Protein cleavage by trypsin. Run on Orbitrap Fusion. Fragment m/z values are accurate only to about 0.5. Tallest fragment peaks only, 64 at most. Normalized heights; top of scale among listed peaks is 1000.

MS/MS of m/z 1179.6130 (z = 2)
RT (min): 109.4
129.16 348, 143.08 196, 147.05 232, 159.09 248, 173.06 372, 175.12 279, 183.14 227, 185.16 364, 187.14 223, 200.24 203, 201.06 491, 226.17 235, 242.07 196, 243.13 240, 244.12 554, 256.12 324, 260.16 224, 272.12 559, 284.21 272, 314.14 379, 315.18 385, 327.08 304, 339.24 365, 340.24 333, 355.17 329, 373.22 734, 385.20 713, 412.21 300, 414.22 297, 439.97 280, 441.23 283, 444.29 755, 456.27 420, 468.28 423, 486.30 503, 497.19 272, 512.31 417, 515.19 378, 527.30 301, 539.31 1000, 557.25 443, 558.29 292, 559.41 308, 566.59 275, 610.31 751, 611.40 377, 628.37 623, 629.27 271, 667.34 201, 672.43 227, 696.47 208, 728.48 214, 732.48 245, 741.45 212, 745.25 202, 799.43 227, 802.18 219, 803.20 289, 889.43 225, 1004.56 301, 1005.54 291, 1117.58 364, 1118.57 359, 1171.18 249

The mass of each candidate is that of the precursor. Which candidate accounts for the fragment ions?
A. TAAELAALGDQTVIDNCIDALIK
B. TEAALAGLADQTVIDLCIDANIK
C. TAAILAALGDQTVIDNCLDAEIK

Candidate A, TAAELAALGDQTVIDNCIDALIK.

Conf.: 98%
Interpreted peaks:
- 539.31: b6-H2O+
- 444.29: y4+
- 610.31: b7-H2O+
- 373.22: y3+ or b4+
- 628.37: b7+
- 244.12: b3+
- 486.30: b5+
- 557.25: b6+
- 468.28: b5-H2O+
- 611.40: b7-H2O+ isotope
- 173.06: b2+
- 1117.58: y10+
- 129.16: y1-H2O+
- 355.17: b4-H2O+ or y3-H2O+
- 559.41: y5+
- 1004.56: y9+
- 629.27: b7+ isotope
- 243.13: y2-NH3+
- 226.17: b3-H2O+
- 147.05: y1+
- 672.43: y6+
- 889.43: y8+
- 260.16: y2+
- 741.45: b8+